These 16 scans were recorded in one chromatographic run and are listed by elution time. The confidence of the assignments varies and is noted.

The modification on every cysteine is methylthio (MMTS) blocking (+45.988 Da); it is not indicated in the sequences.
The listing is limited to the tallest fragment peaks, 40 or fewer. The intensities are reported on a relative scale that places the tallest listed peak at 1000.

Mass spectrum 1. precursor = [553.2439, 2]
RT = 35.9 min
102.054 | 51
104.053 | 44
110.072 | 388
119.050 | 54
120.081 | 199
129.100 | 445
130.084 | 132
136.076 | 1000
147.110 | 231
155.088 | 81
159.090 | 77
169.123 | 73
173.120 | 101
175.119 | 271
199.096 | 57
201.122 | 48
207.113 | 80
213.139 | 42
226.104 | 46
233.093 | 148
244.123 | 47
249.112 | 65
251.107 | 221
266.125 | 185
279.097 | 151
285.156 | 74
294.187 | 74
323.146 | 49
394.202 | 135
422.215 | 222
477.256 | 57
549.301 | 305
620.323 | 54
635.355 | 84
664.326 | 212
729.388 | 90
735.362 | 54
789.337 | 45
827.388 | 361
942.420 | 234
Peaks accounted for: 175.119 y1+ | 549.301 y5+ | 664.326 y6+ | 827.388 y7+ | 942.420 y8+ | 279.097 b2+ | 201.122 int. TV | 136.076 Imm-Y
Shortlist: {"YDYDSSTVR": "99%"}
Modifications: none
Matched intensity: 41%
Observed mass: 1104.473 Da

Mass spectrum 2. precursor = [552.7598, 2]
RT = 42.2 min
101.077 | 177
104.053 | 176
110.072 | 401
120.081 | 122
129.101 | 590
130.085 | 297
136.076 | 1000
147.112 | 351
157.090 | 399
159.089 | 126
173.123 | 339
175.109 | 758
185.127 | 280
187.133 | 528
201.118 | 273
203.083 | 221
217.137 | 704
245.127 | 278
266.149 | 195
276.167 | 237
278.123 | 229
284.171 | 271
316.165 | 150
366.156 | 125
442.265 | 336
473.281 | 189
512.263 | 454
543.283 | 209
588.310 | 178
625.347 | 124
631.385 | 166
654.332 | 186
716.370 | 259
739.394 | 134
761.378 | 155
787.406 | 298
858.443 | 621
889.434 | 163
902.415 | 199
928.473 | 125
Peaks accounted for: 147.112 y1+ | 284.171 y2+ | 512.263 y4+ | 625.347 y5+ | 739.394 y6+ | 129.101 y1-H2O+ | 130.085 y1-NH3+ | 366.156 int. PMH | 104.053 Imm-M | 110.072 Imm-H | 136.076 Imm-Y
Shortlist: {"SDYNLPMHK": "99%"}
Modifications: none
Matched intensity: 33%
Observed mass: 1103.505 Da

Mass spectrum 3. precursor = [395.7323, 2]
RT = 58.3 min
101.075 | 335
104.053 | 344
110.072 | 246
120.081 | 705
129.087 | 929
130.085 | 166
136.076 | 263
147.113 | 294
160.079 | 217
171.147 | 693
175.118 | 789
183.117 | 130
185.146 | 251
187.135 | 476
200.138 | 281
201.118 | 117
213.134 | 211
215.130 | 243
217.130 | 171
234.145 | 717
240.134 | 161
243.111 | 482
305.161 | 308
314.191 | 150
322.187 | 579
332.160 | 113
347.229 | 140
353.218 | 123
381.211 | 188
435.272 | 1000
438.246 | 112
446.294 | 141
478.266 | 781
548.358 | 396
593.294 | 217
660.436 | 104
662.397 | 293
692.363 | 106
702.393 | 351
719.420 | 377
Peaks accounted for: 175.118 y1+ | 322.187 y2+ | 435.272 y3+ | 548.358 y4+ | 662.397 y5+ | 719.420 y6+ | 243.111 b3+ | 305.161 y2-NH3+ | 702.393 y6-NH3+ | 120.081 Imm-F
Shortlist: {"AGNIIFR": "99%"}
Modifications: none
Matched intensity: 39%
Observed mass: 789.450 Da
Looks chimeric with: VVDPFSK [z=2] - 147.113 y1+ | 234.145 y2+ | 381.211 y3+ | 478.266 y4+ | 593.294 y5+ | 692.363 y6+

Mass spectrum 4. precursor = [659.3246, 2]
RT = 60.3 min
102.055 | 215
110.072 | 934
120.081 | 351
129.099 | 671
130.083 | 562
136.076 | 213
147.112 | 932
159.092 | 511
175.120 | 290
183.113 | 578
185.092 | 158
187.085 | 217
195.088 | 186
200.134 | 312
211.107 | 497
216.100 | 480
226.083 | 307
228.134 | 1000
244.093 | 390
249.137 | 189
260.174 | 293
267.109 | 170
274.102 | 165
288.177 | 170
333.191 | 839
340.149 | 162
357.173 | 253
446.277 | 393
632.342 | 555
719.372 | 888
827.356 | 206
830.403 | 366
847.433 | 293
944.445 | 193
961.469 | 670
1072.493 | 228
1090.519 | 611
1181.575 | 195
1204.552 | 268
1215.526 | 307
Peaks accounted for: 147.112 y1+ | 333.191 y2+ | 446.277 y3+ | 632.342 y5+ | 719.372 y6+ | 847.433 y7+ | 961.469 y8+ | 1090.519 y9+ | 1204.552 y10+ | 228.134 b2+ | 357.173 b3+ | 830.403 y7-NH3+ | 944.445 y8-NH3+ | 1072.493 y9-H2O+ | 211.107 b2-NH3+ | 340.149 b3-NH3+ | 226.083 int. NE-H2O | 244.093 int. NE | 274.102 int. SGE | 102.055 Imm-E | 159.092 Imm-W
Shortlist: {"LNENQSGELWK": "99%"}
Modifications: none
Matched intensity: 60%
Observed mass: 1316.635 Da

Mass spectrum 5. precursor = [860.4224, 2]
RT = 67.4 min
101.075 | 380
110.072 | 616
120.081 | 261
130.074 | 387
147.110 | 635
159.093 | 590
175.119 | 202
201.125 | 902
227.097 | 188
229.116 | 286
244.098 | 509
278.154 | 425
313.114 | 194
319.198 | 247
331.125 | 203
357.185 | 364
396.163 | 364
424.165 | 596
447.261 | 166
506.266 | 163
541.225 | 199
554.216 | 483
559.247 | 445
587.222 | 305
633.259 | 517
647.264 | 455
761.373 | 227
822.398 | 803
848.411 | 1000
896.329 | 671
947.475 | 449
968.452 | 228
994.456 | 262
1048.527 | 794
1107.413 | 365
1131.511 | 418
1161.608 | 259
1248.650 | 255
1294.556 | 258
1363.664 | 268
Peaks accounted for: 147.110 y1+ | 319.198 y3+ | 447.261 y4+ | 761.373 y7+ | 848.411 y8+ | 947.475 y9+ | 1048.527 y10+ | 1161.608 y11+ | 1248.650 y12+ | 1363.664 y13+ | 229.116 b2+ | 541.225 b5-H2O+ | 201.125 a2+ | 313.114 int. QDS-H2O | 331.125 int. QDS
Shortlist: {"DIQDSLTVSNEAQTAK": "99%"}
Modifications: none
Matched intensity: 37%
Observed mass: 1718.830 Da
Looks chimeric with: NDGHYHGDPNWFMK [z=2] - 278.154 y2+ | 587.222 b5+ | 822.398 y6+ | 896.329 b8+ | 1107.413 b10+ | 1294.556 y10+

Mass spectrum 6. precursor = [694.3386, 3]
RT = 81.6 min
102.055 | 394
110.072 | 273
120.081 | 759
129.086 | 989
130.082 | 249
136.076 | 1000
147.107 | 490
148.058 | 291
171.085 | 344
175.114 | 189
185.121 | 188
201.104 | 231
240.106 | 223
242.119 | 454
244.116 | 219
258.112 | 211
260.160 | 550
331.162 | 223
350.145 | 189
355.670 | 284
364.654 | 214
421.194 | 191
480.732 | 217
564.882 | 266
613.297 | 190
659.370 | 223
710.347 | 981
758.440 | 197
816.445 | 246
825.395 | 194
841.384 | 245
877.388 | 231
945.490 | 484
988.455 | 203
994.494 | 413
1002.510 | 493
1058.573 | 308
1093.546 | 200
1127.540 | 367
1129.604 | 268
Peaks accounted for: 613.297 y5+ | 710.347 y6+ | 355.670 y6++ | 994.494 y9+ | 1093.546 y10+ | 364.654 b6++ | 841.384 b7+ | 421.194 b7++ | 988.455 b8+ | 350.145 int. PHD | 110.072 Imm-H | 120.081 Imm-F | 136.076 Imm-Y
Shortlist: {"YPDSHQLFVGNLPHDVDK": "90%"}
Modifications: none
Matched intensity: 37%
Observed mass: 2079.994 Da

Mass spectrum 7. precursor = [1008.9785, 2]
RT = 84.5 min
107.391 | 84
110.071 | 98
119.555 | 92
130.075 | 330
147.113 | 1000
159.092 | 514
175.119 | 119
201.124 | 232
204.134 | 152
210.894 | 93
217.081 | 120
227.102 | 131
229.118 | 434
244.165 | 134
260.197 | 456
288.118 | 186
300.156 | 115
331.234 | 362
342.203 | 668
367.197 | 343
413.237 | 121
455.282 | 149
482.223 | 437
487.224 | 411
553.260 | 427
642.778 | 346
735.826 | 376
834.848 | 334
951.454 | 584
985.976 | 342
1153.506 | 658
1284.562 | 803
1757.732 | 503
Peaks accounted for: 147.113 y1+ | 260.197 y2+ | 331.234 y3+ | 951.454 y17++ | 487.224 b4+ | 1153.506 b11+ | 1284.562 b12+ | 642.778 b12++ | 735.826 b13++ | 1757.732 b16+ | 834.848 b15-H2O++ | 217.081 int. SE | 227.102 int. PE | 288.118 int. SEA | 159.092 Imm-W
Shortlist: {"DNTRPGANTPEMWSEAIK": "90%"}
Modifications: none
Matched intensity: 61%
Observed mass: 2015.942 Da

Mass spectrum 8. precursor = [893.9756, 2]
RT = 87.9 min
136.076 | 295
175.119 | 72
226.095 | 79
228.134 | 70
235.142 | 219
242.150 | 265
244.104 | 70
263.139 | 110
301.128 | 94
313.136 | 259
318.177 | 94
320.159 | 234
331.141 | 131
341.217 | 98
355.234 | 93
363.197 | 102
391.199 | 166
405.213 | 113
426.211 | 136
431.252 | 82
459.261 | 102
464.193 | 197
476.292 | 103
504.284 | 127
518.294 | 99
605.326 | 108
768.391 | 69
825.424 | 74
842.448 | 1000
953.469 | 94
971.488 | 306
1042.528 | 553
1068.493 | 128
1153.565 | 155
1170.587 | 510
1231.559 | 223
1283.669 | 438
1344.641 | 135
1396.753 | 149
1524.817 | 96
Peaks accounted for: 175.119 y1+ | 842.448 y8+ | 971.488 y9+ | 1042.528 y10+ | 1170.587 y11+ | 1283.669 y12+ | 1396.753 y13+ | 1524.817 y15+ | 263.139 b2+ | 320.159 b3+ | 391.199 b4+ | 504.284 b5+ | 825.424 y8-NH3+ | 1153.565 y11-NH3+ | 235.142 a2+ | 228.134 int. VGA | 242.150 int. LQ | 341.217 int. VGAL | 355.234 int. LLQ | 136.076 Imm-Y
Shortlist: {"YVGALLQAEPGNTQGLR": "99%"}
Modifications: none
Matched intensity: 68%
Observed mass: 1785.937 Da

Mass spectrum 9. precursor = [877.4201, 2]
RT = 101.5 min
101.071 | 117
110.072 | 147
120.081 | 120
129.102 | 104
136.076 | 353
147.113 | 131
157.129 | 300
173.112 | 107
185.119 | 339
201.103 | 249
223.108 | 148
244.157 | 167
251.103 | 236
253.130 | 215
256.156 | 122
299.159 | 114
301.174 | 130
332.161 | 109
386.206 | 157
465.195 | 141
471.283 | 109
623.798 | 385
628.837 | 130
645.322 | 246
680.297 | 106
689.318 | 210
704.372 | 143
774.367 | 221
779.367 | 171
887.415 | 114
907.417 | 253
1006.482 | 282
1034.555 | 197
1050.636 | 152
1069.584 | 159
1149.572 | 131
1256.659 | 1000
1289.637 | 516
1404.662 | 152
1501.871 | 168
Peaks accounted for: 147.113 y1+ | 680.297 y6+ | 907.417 y8+ | 1006.482 y9+ | 1289.637 y12+ | 645.322 y12++ | 1404.662 y13+ | 251.103 b2+ | 465.195 b4+ | 129.102 y1-H2O+ | 332.161 b3-H2O+ | 223.108 a2+ | 136.076 Imm-Y
Shortlist: {"YSVDPSVVNISDEMAK": "90%"}
Modifications: none
Matched intensity: 33%
Observed mass: 1752.826 Da

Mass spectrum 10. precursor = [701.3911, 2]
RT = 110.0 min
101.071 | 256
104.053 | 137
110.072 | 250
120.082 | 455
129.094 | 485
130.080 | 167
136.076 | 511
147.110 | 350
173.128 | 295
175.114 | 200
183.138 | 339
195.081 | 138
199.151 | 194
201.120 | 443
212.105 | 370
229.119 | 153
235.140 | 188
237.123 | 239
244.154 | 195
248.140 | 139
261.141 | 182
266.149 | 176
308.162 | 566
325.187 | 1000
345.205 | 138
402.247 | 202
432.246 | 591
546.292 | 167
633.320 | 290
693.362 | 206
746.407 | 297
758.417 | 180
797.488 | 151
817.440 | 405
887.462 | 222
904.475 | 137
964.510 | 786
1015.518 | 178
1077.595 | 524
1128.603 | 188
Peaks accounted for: 147.110 y1+ | 432.246 y4+ | 546.292 y5+ | 633.320 y6+ | 746.407 y7+ | 817.440 y8+ | 964.510 y9+ | 1077.595 y10+ | 212.105 b2+ | 325.187 b3+ | 308.162 b3-NH3+ | 120.082 Imm-F
Shortlist: {"NPIIFALSNPTSK": "99%"}
Modifications: none
Matched intensity: 48%
Observed mass: 1400.768 Da

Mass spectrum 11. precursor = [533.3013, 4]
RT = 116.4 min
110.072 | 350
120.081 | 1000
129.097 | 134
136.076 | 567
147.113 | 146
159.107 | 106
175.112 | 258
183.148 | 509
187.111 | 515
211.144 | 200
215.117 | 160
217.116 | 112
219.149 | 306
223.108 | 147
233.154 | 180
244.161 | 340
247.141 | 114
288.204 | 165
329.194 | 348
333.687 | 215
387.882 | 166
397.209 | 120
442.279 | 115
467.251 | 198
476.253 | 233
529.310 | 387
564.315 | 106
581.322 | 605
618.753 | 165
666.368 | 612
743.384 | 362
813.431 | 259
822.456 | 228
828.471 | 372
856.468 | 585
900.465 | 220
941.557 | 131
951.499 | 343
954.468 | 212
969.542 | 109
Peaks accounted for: 329.194 y3+ | 442.279 y4+ | 529.310 y5+ | 666.368 y6+ | 333.687 y6++ | 822.456 y8+ | 951.499 y9+ | 476.253 y9++ | 581.322 y11++ | 387.882 y11+++ | 743.384 b6+ | 856.468 b7+ | 969.542 b8+ | 215.117 y2-NH3+ | 467.251 y9-H2O++ | 187.111 a2+ | 828.471 a7+ | 941.557 a8+ | 183.148 int. LP-CO | 211.144 int. LP | 397.209 int. PIEG | 110.072 Imm-H | 120.081 Imm-F
Shortlist: {"DVQRPFLLPIEGVHSIPGR": "99%"}
Modifications: none
Matched intensity: 69%
Observed mass: 2129.176 Da

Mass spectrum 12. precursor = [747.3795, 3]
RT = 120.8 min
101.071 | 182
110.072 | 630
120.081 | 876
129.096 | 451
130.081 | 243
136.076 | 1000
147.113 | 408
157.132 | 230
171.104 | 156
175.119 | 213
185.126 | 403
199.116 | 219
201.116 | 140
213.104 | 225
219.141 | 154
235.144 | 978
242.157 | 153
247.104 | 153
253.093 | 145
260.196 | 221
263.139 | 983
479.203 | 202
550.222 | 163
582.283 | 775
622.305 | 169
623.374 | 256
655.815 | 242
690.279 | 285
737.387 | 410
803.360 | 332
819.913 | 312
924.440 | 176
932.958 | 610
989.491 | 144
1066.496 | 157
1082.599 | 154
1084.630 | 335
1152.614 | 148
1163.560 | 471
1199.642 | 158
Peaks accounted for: 147.113 y1+ | 260.196 y2+ | 1152.614 y10+ | 819.913 y14++ | 932.958 y16++ | 622.305 y16+++ | 989.491 y17++ | 263.139 b2+ | 924.440 y16-NH3++ | 235.144 a2+ | 253.093 int. HD | 550.222 int. PEHDA | 110.072 Imm-H | 136.076 Imm-Y
Shortlist: {"VYIPEHDAYADDIDHLLLK": "90%"}
Modifications: none
Matched intensity: 45%
Observed mass: 2239.117 Da

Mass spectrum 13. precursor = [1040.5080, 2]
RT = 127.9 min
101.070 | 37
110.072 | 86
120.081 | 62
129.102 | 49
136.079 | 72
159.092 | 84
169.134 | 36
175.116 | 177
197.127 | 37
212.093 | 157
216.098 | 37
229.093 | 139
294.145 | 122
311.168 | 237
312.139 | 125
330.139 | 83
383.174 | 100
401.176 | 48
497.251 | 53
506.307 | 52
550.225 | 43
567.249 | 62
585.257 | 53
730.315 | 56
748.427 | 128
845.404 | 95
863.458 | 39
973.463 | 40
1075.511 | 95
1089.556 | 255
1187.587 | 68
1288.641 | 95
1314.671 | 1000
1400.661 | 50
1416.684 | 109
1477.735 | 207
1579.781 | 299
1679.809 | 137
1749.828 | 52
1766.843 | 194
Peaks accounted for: 175.116 y1+ | 506.307 y4+ | 748.427 y6+ | 863.458 y7+ | 1089.556 y9+ | 1314.671 y11+ | 1477.735 y12+ | 1679.809 y14+ | 229.093 b2+ | 330.139 b3+ | 401.176 b4+ | 383.174 b4-H2O+ | 585.257 b6-H2O+ | 216.098 int. NT | 101.070 Imm-Q | 120.081 Imm-F | 136.079 Imm-Y
Shortlist: {"NNTATTYPQPEDLEAFIR": "90%"}
Modifications: none
Matched intensity: 54%
Observed mass: 2079.001 Da

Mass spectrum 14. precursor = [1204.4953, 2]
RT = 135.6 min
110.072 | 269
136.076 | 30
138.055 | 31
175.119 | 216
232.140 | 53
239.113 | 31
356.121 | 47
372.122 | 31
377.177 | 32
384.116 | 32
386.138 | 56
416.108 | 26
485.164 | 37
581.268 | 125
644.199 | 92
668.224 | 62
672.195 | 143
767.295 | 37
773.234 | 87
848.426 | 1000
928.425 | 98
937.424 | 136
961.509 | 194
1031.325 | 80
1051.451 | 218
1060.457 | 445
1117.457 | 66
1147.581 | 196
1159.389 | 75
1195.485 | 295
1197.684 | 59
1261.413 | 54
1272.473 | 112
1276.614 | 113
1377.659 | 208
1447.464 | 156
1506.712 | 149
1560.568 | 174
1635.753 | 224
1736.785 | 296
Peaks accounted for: 175.119 y1+ | 377.177 y3+ | 581.268 y5+ | 848.426 y8+ | 961.509 y9+ | 1147.581 y11+ | 1276.614 y12+ | 1377.659 y13+ | 1506.712 y14+ | 1635.753 y15+ | 1736.785 y16+ | 937.424 y17++ | 1060.457 y19++ | 386.138 b3+ | 672.195 b5+ | 773.234 b6+ | 1031.325 b8+ | 1261.413 b10+ | 1447.464 b12+ | 1560.568 b13+ | 1117.457 b20++ | 928.425 y17-H2O++ | 1051.451 y19-H2O++ | 644.199 a5+ | 1195.485 precursor-H2O++ | 239.113 int. HT | 384.116 int. PCH | 485.164 int. PCHT | 110.072 Imm-H
Shortlist: {"(+42.01)-MDPCHTEETEGEIPGLGFSDR": "99%"}
Modifications: acetylation on the N-terminus
Matched intensity: 90%
Observed mass: 2406.976 Da

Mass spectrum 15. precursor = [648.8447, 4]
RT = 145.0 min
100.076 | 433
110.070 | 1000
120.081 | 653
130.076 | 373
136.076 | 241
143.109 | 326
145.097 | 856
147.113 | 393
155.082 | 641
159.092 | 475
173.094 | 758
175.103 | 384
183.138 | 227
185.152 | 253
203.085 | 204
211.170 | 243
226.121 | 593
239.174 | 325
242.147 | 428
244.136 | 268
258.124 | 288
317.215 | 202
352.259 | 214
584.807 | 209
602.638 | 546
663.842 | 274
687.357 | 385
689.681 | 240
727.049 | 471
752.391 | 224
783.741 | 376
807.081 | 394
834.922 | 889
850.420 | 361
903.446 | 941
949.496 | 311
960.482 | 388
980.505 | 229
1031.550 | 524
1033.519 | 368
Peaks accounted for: 147.113 y1+ | 317.215 y3+ | 1031.550 y10+ | 584.807 y11++ | 663.842 y13++ | 834.922 y17++ | 903.446 y18++ | 602.638 y18+++ | 1033.519 y20++ | 727.049 y21+++ | 783.741 y23+++ | 173.094 b2+ | 155.082 b2-H2O+ | 226.121 b3-H2O+ | 145.097 a2+ | 110.070 Imm-H | 120.081 Imm-F | 159.092 Imm-W
Shortlist: {"ATAAVIFLHGLGDTGHGWSEALAGIK": "90%"}
Modifications: none
Matched intensity: 60%
Observed mass: 2591.350 Da

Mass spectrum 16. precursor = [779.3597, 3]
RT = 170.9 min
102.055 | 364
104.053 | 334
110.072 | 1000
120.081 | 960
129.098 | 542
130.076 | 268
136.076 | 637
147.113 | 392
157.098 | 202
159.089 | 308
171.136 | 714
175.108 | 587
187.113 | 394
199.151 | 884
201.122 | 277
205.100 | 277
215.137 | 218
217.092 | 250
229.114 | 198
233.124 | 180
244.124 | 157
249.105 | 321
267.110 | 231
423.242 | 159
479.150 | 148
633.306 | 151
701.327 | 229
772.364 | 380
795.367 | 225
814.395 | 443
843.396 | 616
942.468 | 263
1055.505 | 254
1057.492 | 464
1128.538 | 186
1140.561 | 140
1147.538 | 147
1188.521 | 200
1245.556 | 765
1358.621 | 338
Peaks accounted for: 147.113 y1+ | 814.395 y6+ | 205.100 a2+ | 102.055 Imm-E | 104.053 Imm-M | 120.081 Imm-F | 136.076 Imm-Y
Shortlist: {"TMANMLIDDTSSEIFDELYK": "60%"}
Observed mass: 2335.057 Da
Looks chimeric with: VVIGMDVAASEFYR [z=2] - 701.327 y5+ | 772.364 y6+ | 843.396 y7+ | 942.468 y8+ | 1057.492 y9+ | 1245.556 y11+

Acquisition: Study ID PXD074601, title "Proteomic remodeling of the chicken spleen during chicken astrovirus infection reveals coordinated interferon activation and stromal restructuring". Sample species: Gallus gallus. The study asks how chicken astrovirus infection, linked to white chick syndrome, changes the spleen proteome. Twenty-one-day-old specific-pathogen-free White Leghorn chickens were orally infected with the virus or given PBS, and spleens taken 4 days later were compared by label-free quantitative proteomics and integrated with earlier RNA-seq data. The proteins were cleaved with trypsin. Analysis was carried out on Q Exactive.